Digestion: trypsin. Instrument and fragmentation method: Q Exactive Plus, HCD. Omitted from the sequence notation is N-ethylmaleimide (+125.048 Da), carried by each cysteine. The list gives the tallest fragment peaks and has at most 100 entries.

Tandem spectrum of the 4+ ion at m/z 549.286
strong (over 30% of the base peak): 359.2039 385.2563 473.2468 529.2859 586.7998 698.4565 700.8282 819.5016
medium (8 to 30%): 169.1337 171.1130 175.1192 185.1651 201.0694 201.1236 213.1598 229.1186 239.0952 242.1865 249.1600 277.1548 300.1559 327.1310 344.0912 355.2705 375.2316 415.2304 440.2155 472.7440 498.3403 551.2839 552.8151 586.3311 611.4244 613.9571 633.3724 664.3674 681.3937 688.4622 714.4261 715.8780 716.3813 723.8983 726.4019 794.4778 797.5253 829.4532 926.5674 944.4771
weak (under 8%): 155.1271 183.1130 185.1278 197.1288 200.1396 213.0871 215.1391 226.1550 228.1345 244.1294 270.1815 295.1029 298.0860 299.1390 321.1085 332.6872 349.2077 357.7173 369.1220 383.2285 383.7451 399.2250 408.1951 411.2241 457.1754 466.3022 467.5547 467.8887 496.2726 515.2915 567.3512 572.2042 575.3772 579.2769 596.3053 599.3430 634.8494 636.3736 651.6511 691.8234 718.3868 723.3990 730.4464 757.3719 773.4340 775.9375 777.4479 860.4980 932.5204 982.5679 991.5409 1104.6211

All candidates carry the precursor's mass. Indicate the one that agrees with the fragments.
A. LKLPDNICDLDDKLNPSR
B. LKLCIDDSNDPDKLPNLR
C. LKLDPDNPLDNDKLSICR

A, that is, LKLPDNICDLDDKLNPSR. How many b and y ions match? 23 for A, 5 for B and 7 for C.

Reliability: 99%
Peak assignments:
ion	m/z
b(3)-H2O++	169.1337
y(1)	175.1192
internal NI-CO	200.1396
internal DL-CO	201.1236
internal PD	213.0871
internal NI	228.1345
internal DL	229.1186
b(2)	242.1865
internal DK	244.1294
y(7)+++	277.1548
internal PDN	327.1310
b(6)-NH3++	332.6872
internal CD	344.0912
y(6)-NH3++	349.2077
b(3)	355.2705
y(6)++	357.7173
y(3)	359.2039
y(7)++	415.2304
internal LPDN	440.2155
internal ICD	457.1754
y(11)+++	467.5547
y(11)+++ 13C	467.8887
y(8)++	472.7440
y(4)	473.2468
y(9)++	529.2859
b(5)	567.3512
internal CDLD	572.2042
y(5)	586.3311
y(10)++	586.7998
y(15)+++	613.9571
y(16)+++	651.6511
b(6)-NH3	664.3674
b(6)	681.3937
y(11)-H2O++	691.8234
y(11)++	700.8282
y(6)	714.4261
y(12)++	757.3719
b(7)-NH3	777.4479
b(7)	794.4778
y(7)	829.4532
y(8)	944.4771